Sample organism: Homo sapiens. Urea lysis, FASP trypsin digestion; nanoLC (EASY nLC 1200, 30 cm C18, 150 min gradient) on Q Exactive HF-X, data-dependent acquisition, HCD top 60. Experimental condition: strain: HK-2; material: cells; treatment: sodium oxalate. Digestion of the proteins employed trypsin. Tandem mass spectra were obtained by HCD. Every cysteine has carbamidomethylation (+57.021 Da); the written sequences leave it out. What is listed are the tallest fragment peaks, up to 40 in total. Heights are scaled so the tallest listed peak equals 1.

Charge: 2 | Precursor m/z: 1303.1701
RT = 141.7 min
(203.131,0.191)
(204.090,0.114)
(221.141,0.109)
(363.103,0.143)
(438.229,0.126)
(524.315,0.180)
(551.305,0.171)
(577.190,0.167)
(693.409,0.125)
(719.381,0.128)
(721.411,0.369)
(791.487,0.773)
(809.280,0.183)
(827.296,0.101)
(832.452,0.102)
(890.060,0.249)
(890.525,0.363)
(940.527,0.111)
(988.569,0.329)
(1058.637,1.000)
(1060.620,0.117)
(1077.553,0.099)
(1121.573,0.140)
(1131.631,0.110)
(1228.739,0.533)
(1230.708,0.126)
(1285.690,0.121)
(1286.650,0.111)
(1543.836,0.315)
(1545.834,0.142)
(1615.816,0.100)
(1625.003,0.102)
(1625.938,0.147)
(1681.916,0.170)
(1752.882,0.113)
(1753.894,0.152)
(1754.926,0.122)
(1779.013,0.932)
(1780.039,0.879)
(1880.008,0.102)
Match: CDSMTMTPGPWLGLPAVPAVTLYK
Probability correct: 90%
PTMs: only the fixed ones
Chemical formula: C118H185N27O33S3
Precursor mass error: +17.9 ppm
Explained intensity: 48%
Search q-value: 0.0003
Order not shown by the fragments: C1-S3, M4-M6, P8-L12, G13-L14, P15-A16, P18-V20, T21-K24
Labelled peaks: y4 524.315 | y7 791.487 | y8 890.525 | y10 1058.637 | y12 1228.739 | y17 1779.013 | y18 2+ 940.527 | b3 363.103 | b7 827.296 | b5-H2O 577.190 | b7-H2O 809.280 | internal PGPWL 551.305